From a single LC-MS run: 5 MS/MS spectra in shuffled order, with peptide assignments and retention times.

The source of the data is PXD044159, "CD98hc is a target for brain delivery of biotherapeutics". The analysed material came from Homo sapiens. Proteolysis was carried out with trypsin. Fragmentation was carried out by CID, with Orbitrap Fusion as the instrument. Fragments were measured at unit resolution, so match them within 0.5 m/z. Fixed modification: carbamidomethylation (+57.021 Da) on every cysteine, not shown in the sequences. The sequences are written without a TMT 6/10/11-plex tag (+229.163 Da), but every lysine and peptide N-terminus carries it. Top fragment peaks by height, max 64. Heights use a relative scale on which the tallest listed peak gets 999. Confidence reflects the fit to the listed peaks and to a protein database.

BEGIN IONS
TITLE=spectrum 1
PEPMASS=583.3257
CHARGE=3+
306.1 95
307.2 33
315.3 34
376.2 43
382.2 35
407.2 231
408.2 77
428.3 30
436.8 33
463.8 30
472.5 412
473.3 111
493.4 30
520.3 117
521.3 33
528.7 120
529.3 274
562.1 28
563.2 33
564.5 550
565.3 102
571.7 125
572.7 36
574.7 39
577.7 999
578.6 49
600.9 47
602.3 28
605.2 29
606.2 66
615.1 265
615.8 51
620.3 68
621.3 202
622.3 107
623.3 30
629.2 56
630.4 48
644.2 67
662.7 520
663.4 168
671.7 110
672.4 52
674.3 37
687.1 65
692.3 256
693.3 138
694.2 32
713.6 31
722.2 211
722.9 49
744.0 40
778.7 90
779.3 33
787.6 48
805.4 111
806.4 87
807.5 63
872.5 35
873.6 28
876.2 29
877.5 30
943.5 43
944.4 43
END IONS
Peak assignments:
y2	306.1
y3	407.2
y4	520.3
y5	621.3
y6	692.3
y7	805.4
b7	872.5
b8	943.5
b8^2+	472.5
b9^2+	528.7
b10^2+	564.5
b11^2+	615.1
b12^2+	671.7
b13^2+	722.2
b12-H2O^2+	662.7
b14-H2O^2+	778.7
precursor-H2O^3+	577.7
y3 M+1	408.2
y4 M+1	521.3
y5 M+1	622.3
y6 M+1	693.3
Peptide call: ISAGADQALATLTMR
Assignment confidence: 0.99
Retention time: 125.7 min

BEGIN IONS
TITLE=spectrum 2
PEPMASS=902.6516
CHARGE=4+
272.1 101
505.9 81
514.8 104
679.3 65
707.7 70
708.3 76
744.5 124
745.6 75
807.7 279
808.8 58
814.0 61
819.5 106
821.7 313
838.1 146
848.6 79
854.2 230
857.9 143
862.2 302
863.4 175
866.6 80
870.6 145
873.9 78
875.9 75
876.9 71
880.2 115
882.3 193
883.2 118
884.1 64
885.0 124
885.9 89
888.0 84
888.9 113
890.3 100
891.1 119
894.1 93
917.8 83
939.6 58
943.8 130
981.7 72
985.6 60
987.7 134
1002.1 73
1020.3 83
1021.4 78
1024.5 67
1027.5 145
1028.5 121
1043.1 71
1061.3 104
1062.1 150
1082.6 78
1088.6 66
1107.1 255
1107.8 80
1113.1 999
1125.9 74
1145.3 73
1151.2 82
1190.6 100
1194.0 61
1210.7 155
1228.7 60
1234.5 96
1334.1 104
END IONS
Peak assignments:
y2	272.1
y9	1020.3
y15^2+	862.2
y20^2+	1125.9
y21^2+	1190.6
y24^2+	1334.1
b7^2+	514.8
b9	1228.7
b10^2+	679.3
b25^3+	987.7
b28^3+	1113.1
y19-H2O^2+	1088.6
b19^3+ or b13-H2O^2+	807.7
b19^2+ or b9-H2O	1210.7
Peptide call: CLPGFHSLSEGGCRPCTCNPAGSLDTCDPR
Assignment confidence: 0.99
Retention time: 79.0 min

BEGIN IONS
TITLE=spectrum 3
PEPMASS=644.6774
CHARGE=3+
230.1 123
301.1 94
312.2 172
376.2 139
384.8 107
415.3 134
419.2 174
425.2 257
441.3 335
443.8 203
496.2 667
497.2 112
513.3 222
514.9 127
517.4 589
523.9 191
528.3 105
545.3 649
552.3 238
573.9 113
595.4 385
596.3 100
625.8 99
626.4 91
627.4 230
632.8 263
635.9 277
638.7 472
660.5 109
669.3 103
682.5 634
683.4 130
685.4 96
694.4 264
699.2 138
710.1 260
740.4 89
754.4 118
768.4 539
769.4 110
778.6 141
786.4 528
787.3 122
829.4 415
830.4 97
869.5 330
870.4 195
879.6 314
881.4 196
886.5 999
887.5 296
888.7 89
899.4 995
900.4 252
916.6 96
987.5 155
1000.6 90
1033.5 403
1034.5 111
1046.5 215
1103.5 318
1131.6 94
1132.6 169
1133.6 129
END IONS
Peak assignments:
y2	312.2
y3	425.2
y4	496.2
y5	595.4
y6	682.5
y7	829.4
y7^2+	415.3
y8	886.5
y8^2+	443.8
y9	1033.5
y9^2+	517.4
y10^2+	573.9
y13^2+	694.4
b3	545.3
b5	699.2
b6	786.4
b7	899.4
b8	1046.5
b8^2+	523.9
b9	1103.5
b9^2+	552.3
b10^2+	625.8
b11^2+	669.3
b13^2+	754.4
b15^2+	879.6
b6-H2O	768.4
b7-H2O	881.4
b8-H2O^2+	514.9
b11-H2O^2+	660.5
b12-H2O^2+	710.1
precursor-H2O^3+	638.7
y4 M+1	497.2
y5 M+1	596.3
y6 M+1	683.4
b6-H2O M+1	769.4
y7 M+1	830.4
y8 M+1	887.5
b7 M+1	900.4
y9 M+1	1034.5
Peptide call: EGEPGSLFGFSVALHR
Assignment confidence: 0.99
Retention time: 123.7 min

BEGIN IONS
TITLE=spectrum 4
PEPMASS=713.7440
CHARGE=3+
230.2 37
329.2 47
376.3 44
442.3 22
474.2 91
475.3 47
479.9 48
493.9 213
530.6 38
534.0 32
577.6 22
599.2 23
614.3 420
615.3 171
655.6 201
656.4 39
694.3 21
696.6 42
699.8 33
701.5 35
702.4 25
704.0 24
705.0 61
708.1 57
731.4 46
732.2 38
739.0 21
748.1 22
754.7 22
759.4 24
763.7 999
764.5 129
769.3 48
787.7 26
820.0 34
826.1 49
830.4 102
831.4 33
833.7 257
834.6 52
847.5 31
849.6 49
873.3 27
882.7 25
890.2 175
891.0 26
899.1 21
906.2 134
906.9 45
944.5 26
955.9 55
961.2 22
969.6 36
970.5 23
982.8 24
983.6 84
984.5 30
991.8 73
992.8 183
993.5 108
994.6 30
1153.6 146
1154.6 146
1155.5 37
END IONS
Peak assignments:
y3	474.2
y5	731.4
y9	1153.6
y12^2+	763.7
y14^2+	849.6
y15^2+	906.2
b1	329.2
b2	442.3
b4	614.3
b7^2+	493.9
b11^2+	705.0
b13^2+	833.7
b14^2+	890.2
y10^2+ or b10^2+	655.6
y6 or b6	830.4
b4 M+1	615.3
Peptide call: VLGDSERPLLVQELWR
Assignment confidence: 0.99
Retention time: 149.2 min

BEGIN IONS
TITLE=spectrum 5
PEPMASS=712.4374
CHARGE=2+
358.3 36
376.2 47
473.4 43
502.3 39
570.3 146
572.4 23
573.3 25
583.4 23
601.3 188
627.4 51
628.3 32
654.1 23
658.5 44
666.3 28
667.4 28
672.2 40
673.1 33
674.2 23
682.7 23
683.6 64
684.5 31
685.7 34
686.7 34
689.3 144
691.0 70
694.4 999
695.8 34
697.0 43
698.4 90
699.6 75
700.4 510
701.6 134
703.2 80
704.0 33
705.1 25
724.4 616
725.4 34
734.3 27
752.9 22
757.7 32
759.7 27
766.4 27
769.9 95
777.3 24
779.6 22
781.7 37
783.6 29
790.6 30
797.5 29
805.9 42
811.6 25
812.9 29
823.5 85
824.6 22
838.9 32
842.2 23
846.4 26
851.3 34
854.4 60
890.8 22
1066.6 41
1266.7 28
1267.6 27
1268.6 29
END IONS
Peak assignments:
y1	376.2
y2	473.4
y3	570.3
y4	627.4
y5	724.4
y6	823.5
y9	1066.6
b3	502.3
b4	601.3
b5	700.4
b6	797.5
b7	854.4
b4-H2O	583.4
a4	573.3
precursor-H2O^2+	703.2
b5 M+1	701.6
y5 M+1	725.4
y6 M+1	824.6
Peptide call: QGSVVPGPPK
Assignment confidence: 0.99
Retention time: 45.8 min